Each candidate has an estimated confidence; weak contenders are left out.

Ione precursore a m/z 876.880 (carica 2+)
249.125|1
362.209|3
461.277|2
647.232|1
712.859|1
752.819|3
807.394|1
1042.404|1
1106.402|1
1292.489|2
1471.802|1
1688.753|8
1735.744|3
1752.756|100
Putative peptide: TFLVWC(cam)NEEDHM(ox)R
P(correct): 90%
Modifications: carbamidomethylation on C6 and oxidation on M12 | Backbone bonds with an ion: 5 of 12 | Observed mass: 1751.745 Da | Order not fixed by the main ion series: T1-F2, N7-R13
Annotation: 1752.756 (parent) | 752.819 (y11^2) | 362.209 (b3) | 1292.489 (y9) | 461.277 (b4) | 1106.402 (y8) | 249.125 (b2) | 1042.404 (y8-64) | 807.394 (b6)

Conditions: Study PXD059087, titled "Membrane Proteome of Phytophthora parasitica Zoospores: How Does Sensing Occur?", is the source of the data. Sample: Phytophthora nicotianae. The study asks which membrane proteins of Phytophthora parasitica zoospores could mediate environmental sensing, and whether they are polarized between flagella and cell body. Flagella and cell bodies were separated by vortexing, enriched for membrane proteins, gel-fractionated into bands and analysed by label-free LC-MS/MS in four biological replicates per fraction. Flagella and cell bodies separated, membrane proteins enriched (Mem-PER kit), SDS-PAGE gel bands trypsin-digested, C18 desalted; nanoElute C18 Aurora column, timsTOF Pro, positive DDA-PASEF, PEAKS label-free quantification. Experimental condition: material: zoospore flagella membrane fraction; time: zoospore stage; medium: V8 liquid medium, then 2% water agar for 7 days, zoospores released in water; extract: membrane-enriched (Mem-PER), SDS-PAGE gel band in-gel tryptic digest. Enzyme used for proteolysis: trypsin. Acquisition was done on timsTOF Pro.